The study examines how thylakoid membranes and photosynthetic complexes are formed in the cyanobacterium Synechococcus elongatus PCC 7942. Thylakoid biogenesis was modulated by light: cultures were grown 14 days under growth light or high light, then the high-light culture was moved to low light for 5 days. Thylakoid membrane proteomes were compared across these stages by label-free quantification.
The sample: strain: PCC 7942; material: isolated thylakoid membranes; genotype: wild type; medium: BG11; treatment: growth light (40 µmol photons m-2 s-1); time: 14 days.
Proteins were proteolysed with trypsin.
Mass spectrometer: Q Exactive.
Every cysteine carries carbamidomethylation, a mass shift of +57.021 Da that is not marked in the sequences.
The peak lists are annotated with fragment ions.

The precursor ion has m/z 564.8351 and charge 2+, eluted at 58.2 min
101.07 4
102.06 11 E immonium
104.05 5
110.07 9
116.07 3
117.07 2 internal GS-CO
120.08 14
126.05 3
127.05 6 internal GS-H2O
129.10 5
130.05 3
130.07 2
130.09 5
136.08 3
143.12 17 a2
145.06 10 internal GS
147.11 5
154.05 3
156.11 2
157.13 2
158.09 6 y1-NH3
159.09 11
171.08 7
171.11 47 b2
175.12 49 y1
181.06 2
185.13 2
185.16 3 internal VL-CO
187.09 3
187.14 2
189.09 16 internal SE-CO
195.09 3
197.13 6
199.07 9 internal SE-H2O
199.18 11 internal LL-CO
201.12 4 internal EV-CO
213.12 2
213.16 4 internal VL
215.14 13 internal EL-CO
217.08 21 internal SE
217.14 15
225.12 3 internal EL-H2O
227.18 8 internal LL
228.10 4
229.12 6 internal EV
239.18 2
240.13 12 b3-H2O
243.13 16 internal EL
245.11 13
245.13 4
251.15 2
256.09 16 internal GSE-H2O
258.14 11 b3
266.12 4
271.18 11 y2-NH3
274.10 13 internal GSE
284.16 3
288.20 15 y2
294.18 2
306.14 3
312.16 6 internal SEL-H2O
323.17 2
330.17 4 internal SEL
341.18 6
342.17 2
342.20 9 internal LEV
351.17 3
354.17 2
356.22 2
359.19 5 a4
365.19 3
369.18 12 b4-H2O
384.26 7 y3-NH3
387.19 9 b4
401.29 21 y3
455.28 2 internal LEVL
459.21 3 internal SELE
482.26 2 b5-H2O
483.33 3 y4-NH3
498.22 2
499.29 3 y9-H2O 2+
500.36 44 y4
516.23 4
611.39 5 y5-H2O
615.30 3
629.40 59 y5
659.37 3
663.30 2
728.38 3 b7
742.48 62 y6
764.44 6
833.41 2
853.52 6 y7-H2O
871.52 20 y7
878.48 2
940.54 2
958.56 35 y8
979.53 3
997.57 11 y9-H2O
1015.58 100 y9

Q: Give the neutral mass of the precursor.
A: Multiplying (m/z − 1.00728) by 2 gives a neutral mass of 1127.656 Da.

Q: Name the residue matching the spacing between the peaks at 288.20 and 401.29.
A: The residue mass of leucine or isoleucine (L/I) is 113.08, which matches the gap of 113.09.

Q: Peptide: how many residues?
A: Peptide length = 10 residues.

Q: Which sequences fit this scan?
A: IGSELEVLLR 99%